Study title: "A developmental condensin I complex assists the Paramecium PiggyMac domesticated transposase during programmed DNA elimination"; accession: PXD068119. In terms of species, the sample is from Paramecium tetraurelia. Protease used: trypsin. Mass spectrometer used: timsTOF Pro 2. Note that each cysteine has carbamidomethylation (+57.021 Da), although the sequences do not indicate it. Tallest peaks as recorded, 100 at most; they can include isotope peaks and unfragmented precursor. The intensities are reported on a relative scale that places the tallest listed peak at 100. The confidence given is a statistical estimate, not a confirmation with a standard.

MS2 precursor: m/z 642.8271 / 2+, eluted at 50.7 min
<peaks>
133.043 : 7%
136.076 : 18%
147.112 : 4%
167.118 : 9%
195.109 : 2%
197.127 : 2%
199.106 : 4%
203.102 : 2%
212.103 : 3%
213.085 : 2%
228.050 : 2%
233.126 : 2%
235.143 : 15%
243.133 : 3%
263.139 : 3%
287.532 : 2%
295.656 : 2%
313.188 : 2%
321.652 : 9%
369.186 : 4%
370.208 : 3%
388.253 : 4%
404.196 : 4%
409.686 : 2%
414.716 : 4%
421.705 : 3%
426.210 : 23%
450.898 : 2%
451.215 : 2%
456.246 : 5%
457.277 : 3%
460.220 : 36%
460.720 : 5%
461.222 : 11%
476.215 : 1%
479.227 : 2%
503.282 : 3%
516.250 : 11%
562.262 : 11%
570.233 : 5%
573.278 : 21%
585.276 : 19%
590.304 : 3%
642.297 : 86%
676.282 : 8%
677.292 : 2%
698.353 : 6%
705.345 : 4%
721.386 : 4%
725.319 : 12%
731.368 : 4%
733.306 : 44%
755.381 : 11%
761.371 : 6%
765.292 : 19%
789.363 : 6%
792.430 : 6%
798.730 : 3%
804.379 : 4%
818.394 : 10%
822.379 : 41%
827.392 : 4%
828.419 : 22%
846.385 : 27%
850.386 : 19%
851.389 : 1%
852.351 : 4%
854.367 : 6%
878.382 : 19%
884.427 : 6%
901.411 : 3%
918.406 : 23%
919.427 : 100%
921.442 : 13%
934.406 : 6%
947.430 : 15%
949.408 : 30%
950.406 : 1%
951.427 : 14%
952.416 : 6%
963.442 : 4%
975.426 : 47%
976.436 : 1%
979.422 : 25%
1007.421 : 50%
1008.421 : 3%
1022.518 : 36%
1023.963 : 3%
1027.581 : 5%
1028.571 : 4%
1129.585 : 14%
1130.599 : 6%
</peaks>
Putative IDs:
1. YVTEAFADAGIK (probable, 90%)
Error: -0.1 ppm
Explained intensity: 9%
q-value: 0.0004
Precursor neutral mass: 1283.640 Da
Order taken from the database: Y1-V2, T3-E4, F6-A7, A9-I11
Annotated peaks:
y10+ 1022.518
immonium Y 136.076
a2+ 235.143
y8+ 792.430
y7+ 721.386
y4+ 388.253
y1+ 147.112
y5+ 503.282
b2+ 263.139